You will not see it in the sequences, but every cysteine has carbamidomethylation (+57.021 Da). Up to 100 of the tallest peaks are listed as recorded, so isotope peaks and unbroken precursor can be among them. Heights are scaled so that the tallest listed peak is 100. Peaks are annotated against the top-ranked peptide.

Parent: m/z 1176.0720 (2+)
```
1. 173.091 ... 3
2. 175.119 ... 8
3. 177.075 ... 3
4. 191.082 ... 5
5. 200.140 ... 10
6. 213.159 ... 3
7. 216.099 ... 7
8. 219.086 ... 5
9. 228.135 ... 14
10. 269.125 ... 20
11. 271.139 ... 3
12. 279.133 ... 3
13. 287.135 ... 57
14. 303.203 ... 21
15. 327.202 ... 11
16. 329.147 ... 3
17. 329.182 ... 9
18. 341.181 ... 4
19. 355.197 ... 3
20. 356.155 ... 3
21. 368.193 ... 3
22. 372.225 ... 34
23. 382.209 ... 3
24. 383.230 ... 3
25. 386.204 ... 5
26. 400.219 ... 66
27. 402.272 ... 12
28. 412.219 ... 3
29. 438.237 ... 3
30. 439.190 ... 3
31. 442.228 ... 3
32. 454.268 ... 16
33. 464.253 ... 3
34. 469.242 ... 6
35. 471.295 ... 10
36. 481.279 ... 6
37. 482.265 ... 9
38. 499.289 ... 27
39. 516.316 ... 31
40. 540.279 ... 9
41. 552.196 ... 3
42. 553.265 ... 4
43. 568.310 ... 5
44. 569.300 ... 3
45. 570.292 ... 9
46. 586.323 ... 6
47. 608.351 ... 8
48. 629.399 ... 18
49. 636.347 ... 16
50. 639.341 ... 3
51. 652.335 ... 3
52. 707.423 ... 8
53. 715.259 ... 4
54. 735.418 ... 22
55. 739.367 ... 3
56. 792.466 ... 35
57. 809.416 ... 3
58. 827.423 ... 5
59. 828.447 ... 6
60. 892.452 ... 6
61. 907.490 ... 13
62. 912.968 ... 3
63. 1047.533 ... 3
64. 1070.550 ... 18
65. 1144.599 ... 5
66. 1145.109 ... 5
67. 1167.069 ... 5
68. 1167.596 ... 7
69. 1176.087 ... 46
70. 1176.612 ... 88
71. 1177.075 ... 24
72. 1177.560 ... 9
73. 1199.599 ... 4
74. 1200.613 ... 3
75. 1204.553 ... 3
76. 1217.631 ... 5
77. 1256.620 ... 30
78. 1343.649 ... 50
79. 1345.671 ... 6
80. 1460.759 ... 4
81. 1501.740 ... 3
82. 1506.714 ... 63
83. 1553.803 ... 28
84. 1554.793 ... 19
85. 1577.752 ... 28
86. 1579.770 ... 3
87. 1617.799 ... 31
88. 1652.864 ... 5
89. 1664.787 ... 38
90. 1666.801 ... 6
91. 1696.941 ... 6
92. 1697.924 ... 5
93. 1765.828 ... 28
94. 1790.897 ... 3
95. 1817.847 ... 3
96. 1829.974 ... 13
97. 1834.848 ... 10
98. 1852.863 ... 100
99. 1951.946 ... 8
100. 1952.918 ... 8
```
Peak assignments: 303.203 -> y3, 402.272 -> y4, 516.316 -> y5, 629.399 -> y6, 792.466 -> y7, 907.490 -> y8, 1070.550 -> y9, 1199.599 -> y10, 1256.620 -> y11, 1343.649 -> y12, 1506.714 -> y13, 1577.752 -> y14, 1664.787 -> y15, 1765.828 -> y16, 1852.863 -> y17, 1951.946 -> y18, 173.091 -> b2, 287.135 -> b3, 400.219 -> b4, 499.289 -> b5, 586.323 -> b6, 1834.848 -> y17-H2O, 269.125 -> b3-H2O, 382.209 -> b4-H2O, 481.279 -> b5-H2O, 482.265 -> b5-NH3, 568.310 -> b6-H2O, 569.300 -> b6-NH3, 827.423 -> b9-H2O, 372.225 -> a4, 471.295 -> a5, 1167.069 -> precursor-H2O 2+, 200.140 -> internal NL-CO, 213.159 -> internal LV, 216.099 -> internal TN, 228.135 -> internal NL, 271.139 -> internal NVG, 327.202 -> internal NLV, 329.182 -> internal TNL
Proposed sequence: ATNLVSTSAYSGEYDYLNVGVK
Estimated confidence: 99%
Formula: C104H159N25O37 | Calculated monoisotopic mass: 2350.1329 Da | Matched intensity: 61% | Protein's organism: Streptomyces rimosus | Order not fixed by the main ion series: A1-T2, G20-K22

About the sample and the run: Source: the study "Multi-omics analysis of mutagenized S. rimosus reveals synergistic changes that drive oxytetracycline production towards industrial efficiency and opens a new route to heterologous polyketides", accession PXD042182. Species sampled: Streptomyces rimosus subsp. rimosus. Sample details: material: cells. enzyme=trypsin. MS instrument: Q Exactive HF. Multiply charged fragments may be listed at their singly charged m/z, since the data were charge-deconvoluted.